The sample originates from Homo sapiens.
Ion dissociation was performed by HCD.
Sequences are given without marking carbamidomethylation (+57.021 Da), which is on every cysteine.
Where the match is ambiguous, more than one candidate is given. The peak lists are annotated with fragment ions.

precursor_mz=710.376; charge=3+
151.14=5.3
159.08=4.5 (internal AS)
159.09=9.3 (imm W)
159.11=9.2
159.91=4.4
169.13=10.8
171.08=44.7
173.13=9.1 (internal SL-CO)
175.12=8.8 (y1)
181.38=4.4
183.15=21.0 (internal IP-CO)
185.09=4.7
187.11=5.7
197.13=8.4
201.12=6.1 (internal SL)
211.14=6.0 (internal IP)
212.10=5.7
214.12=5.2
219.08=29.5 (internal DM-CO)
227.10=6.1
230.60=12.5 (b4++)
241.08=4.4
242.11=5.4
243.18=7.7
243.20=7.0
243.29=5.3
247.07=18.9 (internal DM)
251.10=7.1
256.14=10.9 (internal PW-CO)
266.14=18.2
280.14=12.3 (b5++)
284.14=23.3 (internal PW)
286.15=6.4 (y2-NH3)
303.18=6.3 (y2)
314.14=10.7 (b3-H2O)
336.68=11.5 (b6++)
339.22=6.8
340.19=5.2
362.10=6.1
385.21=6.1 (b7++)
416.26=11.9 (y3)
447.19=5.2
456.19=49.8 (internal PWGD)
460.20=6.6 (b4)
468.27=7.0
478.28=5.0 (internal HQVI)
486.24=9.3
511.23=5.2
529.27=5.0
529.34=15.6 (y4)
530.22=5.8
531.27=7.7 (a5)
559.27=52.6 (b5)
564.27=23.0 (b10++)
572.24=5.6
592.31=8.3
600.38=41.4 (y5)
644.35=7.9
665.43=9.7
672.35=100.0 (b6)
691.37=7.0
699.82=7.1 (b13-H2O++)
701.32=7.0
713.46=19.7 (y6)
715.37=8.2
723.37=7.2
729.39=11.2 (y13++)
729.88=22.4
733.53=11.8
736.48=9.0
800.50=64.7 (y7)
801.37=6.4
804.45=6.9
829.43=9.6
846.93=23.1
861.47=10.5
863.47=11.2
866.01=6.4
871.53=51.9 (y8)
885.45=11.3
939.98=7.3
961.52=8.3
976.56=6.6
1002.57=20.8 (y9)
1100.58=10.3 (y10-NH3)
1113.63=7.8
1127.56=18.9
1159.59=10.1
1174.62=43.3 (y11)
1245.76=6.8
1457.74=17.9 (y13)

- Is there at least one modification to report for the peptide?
  Nope.

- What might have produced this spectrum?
  1. HGHQVIPWGDMASLALLQR, probability 0.99

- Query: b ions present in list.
  b4, b5, b6, b7 and b10.

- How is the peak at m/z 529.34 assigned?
  The peak at m/z 529.34 is y4: the last 4 residues (LLQR), charge 1+.

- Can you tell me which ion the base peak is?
  The peak at m/z 672.35 is the ion b6, which here means the first 6 residues (HGHQVI), charge 1+.

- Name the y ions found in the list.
  y1, y2, y3, y4, y5, y6, y7, y8, y9, y11 and y13.